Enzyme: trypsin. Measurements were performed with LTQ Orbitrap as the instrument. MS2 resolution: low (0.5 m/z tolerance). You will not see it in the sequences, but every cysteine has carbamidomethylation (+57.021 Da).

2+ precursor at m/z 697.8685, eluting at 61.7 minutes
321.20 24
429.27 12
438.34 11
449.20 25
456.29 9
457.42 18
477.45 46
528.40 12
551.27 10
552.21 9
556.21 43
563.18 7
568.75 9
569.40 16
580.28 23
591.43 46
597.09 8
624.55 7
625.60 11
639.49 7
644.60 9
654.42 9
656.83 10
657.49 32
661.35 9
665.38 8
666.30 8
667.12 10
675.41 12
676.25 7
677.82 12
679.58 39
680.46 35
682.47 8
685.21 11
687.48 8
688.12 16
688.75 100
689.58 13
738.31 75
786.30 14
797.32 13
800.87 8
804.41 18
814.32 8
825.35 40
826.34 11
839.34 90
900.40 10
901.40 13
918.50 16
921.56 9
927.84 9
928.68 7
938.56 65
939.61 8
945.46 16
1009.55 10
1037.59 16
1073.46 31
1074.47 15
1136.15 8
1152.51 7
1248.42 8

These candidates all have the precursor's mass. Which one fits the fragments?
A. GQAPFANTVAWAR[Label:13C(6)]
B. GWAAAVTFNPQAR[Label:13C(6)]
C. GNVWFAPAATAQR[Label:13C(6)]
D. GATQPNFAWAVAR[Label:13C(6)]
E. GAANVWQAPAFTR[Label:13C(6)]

Choice B (GWAAAVTFNPQAR[Label:13C(6)]).

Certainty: 98%
Annotated peaks:
429.27,a5
457.42,b5
477.45,y4
556.21,b6
591.43,y5
639.49,b7-H2O
657.49,b7
688.75,p-H2O^2
738.31,y6
786.30,b8-H2O
804.41,b8
839.34,y7
900.40,b9-H2O
901.40,b9-NH3
918.50,b9
921.56,y8-NH3
938.56,y8
939.61,y8 13C
1009.55,y9